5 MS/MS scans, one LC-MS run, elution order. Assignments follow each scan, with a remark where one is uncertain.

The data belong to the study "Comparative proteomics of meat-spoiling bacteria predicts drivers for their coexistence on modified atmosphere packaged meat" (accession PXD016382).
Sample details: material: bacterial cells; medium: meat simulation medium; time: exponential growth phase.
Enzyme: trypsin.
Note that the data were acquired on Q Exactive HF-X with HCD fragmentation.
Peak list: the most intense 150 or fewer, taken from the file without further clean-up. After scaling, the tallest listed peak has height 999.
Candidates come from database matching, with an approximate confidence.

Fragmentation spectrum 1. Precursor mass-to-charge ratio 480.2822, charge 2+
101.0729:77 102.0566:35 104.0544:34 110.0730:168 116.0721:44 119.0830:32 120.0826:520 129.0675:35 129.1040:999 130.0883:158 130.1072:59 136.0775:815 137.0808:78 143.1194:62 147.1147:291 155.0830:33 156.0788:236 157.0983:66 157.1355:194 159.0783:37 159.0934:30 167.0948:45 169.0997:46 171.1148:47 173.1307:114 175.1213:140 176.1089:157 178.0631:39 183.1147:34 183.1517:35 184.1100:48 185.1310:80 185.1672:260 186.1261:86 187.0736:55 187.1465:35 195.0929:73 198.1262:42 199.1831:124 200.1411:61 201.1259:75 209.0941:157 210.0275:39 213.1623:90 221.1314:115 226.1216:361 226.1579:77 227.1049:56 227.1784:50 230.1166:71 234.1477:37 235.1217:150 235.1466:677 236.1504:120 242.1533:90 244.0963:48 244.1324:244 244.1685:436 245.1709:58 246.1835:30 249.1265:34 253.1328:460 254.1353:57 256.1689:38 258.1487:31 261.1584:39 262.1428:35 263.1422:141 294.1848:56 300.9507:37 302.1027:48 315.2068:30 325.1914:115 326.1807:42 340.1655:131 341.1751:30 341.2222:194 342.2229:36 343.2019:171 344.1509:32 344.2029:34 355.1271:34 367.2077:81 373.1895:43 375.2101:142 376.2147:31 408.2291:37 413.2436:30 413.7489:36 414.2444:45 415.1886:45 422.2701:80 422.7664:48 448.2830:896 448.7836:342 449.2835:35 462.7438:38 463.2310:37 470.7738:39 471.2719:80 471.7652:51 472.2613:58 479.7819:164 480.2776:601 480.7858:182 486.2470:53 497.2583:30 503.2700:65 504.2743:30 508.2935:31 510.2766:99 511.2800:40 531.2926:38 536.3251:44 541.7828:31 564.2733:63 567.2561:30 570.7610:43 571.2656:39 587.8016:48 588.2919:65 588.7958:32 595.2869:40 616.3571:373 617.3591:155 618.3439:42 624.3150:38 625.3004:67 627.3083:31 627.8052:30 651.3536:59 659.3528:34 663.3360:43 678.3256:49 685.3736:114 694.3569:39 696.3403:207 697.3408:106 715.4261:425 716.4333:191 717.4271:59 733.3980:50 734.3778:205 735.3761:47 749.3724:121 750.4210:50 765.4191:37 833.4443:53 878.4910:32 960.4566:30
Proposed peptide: DKVIQMPK via the M+1 peak (0.99)
Elemental formula: C42H75N11O12S
Theoretical neutral mass: 957.5317 Da
Protein's organism: Leuconostoc gelidum
Measured neutral mass: 958.550 Da (M+1 peak)
Labelled peaks: 147.1147 -> y1+; 244.1685 -> y2+; 375.2101 -> y3+; 503.2700 -> y4+; 616.3571 -> y5+; 715.4261 -> y6+; 244.1324 -> b2+; 343.2019 -> b3+; 129.1040 -> y1-H2O+; 130.0883 -> y1-NH3+; 226.1579 -> y2-H2O+; 486.2470 -> y4-NH3+; 413.7489 -> y7-NH3++; 226.1216 -> b2-H2O+; 227.1049 -> b2-NH3+; 325.1914 -> b3-H2O+; 315.2068 -> a3+; 470.7738 -> precursor-H2O++; 479.7819 -> precursor++; 341.2222 -> internal-VIQ; 472.2613 -> internal-VIQM; 101.0729 -> imm Q; 104.0544 -> imm M; 130.1072 -> y1-H2O+ isotope; 245.1709 -> y2+ isotope; 342.2229 -> internal-VIQ isotope; 344.2029 -> b3+ isotope; 376.2147 -> y3+ isotope; 471.2719 -> precursor-H2O++ isotope; 504.2743 -> y4+ isotope; 617.3591 -> y5+ isotope; 716.4333 -> y6+ isotope

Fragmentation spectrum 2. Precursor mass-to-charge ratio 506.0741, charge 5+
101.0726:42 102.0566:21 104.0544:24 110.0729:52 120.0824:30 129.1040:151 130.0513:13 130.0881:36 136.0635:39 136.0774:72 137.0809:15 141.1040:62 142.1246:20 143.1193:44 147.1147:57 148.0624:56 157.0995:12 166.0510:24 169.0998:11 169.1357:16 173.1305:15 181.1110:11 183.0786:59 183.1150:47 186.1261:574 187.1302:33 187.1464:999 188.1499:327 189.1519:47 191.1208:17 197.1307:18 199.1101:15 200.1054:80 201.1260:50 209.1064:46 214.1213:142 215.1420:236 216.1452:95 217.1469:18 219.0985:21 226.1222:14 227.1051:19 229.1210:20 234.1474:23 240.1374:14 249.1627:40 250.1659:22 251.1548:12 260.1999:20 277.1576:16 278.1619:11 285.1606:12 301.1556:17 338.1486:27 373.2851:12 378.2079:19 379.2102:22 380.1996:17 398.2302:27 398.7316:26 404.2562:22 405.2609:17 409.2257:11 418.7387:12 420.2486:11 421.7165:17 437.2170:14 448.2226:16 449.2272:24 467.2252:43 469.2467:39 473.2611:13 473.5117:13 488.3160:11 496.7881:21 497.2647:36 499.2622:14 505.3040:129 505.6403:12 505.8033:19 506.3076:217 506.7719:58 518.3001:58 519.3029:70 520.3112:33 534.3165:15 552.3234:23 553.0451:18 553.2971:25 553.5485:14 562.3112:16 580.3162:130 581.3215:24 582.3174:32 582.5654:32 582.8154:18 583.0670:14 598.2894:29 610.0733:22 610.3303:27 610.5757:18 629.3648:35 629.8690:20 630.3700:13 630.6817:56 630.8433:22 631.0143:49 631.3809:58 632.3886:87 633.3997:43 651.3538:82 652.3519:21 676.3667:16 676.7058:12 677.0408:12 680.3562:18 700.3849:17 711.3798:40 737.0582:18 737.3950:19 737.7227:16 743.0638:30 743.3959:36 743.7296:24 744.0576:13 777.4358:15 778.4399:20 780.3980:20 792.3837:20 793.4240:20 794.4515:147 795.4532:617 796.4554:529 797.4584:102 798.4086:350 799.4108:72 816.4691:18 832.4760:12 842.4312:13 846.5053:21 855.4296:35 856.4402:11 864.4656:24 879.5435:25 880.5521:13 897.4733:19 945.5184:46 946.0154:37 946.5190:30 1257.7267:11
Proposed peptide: AQVEAHPEMFKPQSVTEKDILK via the M+1 peak (0.85); none of these (0.15)
Elemental formula: C112H181N29O35S
Theoretical neutral mass: 2524.2996 Da
Protein's organism: Leuconostoc gelidum
Measured neutral mass: 2525.334 Da (M+1 peak)
Labelled peaks: 147.1147 -> y1+; 260.1999 -> y2+; 373.2851 -> y3+; 187.1464 -> y3++; 488.3160 -> y4+; 846.5053 -> y7+; 1257.7267 -> y11+; 629.3648 -> y11++; 832.4760 -> y14++; 945.5184 -> y16++; 630.6817 -> y16+++; 676.3667 -> y17+++; 743.0638 -> y19+++; 200.1054 -> b2+; 499.2622 -> b5+; 129.1040 -> y1-H2O+; 130.0881 -> y1-NH3+; 183.0786 -> b2-NH3+; 338.1486 -> internal-EAH; 437.2170 -> internal-VEAH; 101.0726 -> imm Q; 102.0566 -> imm E; 104.0544 -> imm M; 110.0729 -> imm H; 120.0824 -> imm F; 629.8690 -> y11++ isotope; 630.3700 -> y11++ 2nd isotope; 631.0143 -> y16+++ isotope; 676.7058 -> y17+++ isotope; 677.0408 -> y17+++ 2nd isotope; 743.3959 -> y19+++ isotope; 743.7296 -> y19+++ 2nd isotope; 744.0576 -> y19+++ 3rd isotope; 946.0154 -> y16++ isotope; 946.5190 -> y16++ 2nd isotope

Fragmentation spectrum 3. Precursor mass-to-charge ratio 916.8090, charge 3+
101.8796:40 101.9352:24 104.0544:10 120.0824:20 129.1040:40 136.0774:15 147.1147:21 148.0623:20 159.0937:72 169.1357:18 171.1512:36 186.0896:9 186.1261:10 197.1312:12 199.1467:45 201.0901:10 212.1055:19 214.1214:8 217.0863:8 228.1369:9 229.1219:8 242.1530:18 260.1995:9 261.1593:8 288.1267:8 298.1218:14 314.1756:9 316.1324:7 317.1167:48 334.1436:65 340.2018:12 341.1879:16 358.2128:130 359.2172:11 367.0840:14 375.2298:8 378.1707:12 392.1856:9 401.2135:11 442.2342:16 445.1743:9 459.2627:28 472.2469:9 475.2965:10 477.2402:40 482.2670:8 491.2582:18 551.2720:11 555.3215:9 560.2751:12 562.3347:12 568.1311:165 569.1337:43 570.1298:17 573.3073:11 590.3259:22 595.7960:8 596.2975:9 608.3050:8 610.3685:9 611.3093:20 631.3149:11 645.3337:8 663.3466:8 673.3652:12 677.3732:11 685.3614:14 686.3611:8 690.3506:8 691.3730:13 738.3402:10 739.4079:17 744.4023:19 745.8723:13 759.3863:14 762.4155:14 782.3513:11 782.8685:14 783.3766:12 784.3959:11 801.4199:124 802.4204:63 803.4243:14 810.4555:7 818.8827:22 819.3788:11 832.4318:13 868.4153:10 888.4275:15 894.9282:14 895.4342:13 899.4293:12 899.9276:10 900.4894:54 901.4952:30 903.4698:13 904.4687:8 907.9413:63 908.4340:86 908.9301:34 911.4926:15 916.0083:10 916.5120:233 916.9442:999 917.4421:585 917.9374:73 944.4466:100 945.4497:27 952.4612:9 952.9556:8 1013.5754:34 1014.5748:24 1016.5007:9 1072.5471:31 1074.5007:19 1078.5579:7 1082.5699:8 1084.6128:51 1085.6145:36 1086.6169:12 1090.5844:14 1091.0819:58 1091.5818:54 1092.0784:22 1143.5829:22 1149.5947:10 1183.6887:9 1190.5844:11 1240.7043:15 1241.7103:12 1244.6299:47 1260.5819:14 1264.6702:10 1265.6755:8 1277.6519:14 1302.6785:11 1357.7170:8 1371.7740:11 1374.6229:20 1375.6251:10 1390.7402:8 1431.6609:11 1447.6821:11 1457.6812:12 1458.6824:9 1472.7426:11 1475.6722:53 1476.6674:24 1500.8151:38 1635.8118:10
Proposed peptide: NVKDEVFASEAMGQGVAIVPNDNTIK via the M+2 peak (0.95)
Elemental formula: C118H192N32O41S
Theoretical neutral mass: 2745.3643 Da
Measured neutral mass: 2747.405 Da (M+2 peak)
Labelled peaks: 147.1147 -> y1+; 260.1995 -> y2+; 475.2965 -> y4+; 590.3259 -> y5+; 801.4199 -> y7+; 401.2135 -> y7++; 900.4894 -> y8+; 1013.5754 -> y9+; 1084.6128 -> y10+; 1183.6887 -> y11+; 1240.7043 -> y12+; 214.1214 -> b2+; 685.3614 -> b6+; 832.4318 -> b7+; 903.4698 -> b8+; 560.2751 -> b10++; 1190.5844 -> b11+; 595.7960 -> b11++; 129.1040 -> y1-H2O+; 784.3959 -> y7-NH3+; 442.2342 -> y8-NH3++; 1072.5471 -> y21-NH3++; 551.2720 -> b10-H2O++; 186.1261 -> a2+; 228.1369 -> internal-GVA; 445.1743 -> internal-NDNT; 472.2469 -> internal-VKDE; 104.0544 -> imm M; 120.0824 -> imm F; 596.2975 -> b11++ isotope; 686.3611 -> b6+ isotope; 802.4204 -> y7+ isotope; 803.4243 -> y7+ 2nd isotope; 901.4952 -> y8+ isotope; 904.4687 -> b8+ isotope; 1014.5748 -> y9+ isotope; 1085.6145 -> y10+ isotope; 1086.6169 -> y10+ 2nd isotope; 1241.7103 -> y12+ isotope

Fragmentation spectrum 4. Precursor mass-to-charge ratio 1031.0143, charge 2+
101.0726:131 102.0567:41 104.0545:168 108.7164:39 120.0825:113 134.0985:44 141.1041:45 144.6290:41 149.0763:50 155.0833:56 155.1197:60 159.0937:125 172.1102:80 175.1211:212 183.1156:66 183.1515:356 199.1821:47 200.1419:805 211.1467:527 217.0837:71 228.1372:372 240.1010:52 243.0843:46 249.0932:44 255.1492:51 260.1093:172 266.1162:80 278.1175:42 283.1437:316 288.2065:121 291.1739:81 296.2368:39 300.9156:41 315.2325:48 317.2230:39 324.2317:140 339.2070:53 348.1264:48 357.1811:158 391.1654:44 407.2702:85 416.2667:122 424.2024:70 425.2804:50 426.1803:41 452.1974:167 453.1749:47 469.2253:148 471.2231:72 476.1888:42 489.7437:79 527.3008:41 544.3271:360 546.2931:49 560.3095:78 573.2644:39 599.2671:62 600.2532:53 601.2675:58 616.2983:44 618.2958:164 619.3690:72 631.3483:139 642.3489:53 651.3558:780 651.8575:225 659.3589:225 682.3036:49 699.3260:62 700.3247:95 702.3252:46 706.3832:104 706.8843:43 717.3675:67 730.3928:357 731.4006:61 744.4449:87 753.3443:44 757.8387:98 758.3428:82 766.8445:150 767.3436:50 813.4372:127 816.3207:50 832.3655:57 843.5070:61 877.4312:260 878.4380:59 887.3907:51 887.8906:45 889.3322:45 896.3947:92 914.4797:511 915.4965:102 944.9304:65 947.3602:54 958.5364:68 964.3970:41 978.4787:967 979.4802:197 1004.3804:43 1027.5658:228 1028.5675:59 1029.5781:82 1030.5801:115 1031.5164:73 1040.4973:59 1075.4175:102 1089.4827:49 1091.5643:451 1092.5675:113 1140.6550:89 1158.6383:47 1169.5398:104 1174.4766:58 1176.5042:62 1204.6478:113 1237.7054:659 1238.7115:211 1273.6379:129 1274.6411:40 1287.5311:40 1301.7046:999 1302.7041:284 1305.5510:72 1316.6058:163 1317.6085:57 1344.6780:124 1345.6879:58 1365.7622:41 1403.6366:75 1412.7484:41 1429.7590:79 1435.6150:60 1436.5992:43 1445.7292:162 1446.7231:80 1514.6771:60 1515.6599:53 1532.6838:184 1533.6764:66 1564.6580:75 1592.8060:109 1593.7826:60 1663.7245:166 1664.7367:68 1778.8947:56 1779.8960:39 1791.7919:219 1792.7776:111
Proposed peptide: [Delta:H(2)C(2)]-QQWFTADEADVLANEGLK (0.40); none of these (0.60)
Measured neutral mass: 2060.014 Da
Labelled peaks: 317.2230 -> y3+; 560.3095 -> y5+; 631.3483 -> y6+; 744.4449 -> y7+; 843.5070 -> y8+; 958.5364 -> y9+; 1273.6379 -> y12+; 1344.6780 -> y13+; 1445.7292 -> y14+; 1592.8060 -> y15+; 1778.8947 -> y16+; 155.0833 -> b1+; 283.1437 -> b2+; 469.2253 -> b3+; 616.2983 -> b4+; 266.1162 -> b2-NH3+; 452.1974 -> b3-NH3+; 599.2671 -> b4-NH3+; 699.3260 -> b5-H2O+; 700.3247 -> b5-NH3+; 255.1492 -> a2+; 101.0726 -> imm Q; 102.0567 -> imm E; 120.0825 -> imm F; 159.0937 -> imm W; 1274.6411 -> y12+ isotope; 1345.6879 -> y13+ isotope; 1446.7231 -> y14+ isotope; 1779.8960 -> y16+ isotope

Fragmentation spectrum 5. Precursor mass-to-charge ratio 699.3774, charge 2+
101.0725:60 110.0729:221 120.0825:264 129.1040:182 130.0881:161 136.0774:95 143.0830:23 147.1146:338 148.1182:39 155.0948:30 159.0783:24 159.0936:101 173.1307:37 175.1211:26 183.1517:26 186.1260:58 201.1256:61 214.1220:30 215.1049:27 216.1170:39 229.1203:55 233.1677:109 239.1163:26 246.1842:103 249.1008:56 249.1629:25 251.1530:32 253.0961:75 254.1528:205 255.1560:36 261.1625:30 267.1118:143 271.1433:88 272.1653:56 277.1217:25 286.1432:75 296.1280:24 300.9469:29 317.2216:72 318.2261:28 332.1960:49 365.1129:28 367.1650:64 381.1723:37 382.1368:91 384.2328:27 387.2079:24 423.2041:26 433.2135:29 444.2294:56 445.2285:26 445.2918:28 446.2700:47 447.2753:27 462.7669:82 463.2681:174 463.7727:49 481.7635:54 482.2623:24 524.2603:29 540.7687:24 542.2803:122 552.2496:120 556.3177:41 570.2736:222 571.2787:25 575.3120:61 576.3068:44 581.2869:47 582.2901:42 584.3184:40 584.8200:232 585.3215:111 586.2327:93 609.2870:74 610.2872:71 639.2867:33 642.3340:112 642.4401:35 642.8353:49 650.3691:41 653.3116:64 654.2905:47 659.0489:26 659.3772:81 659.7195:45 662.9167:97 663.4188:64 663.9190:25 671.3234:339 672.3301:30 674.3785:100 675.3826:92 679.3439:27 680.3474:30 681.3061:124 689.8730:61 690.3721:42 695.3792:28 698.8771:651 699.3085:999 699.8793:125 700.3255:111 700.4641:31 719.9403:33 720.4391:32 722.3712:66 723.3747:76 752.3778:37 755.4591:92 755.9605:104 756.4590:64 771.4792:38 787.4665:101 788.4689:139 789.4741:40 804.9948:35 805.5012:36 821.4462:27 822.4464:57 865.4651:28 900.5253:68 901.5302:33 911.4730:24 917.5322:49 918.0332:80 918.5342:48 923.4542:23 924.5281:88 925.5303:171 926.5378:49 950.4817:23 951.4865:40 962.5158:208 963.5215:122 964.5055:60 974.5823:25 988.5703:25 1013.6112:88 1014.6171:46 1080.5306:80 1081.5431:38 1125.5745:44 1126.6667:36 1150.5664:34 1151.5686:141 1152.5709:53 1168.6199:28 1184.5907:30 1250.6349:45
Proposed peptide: GTIYPLLTMMEK via the M+1 peak (0.99)
Elemental formula: C63H105N13O18S2
Theoretical neutral mass: 1395.7142 Da
Measured neutral mass: 1396.740 Da (M+1 peak)
Labelled peaks: 147.1146 -> y1+; 639.2867 -> y5+; 752.3778 -> y6+; 865.4651 -> y7+; 962.5158 -> y8+; 481.7635 -> y8++; 1125.5745 -> y9+; 159.0783 -> b2+; 272.1653 -> b3+; 1250.6349 -> b11+; 129.1040 -> y1-H2O+; 130.0881 -> y1-NH3+; 254.1528 -> b3-H2O+; 689.8730 -> precursor-H2O++; 698.8771 -> precursor++; 136.0774 -> imm Y; 148.1182 -> y1+ isotope; 255.1560 -> b3-H2O+ isotope; 482.2623 -> y8++ isotope; 690.3721 -> precursor-H2O++ isotope; 963.5215 -> y8+ isotope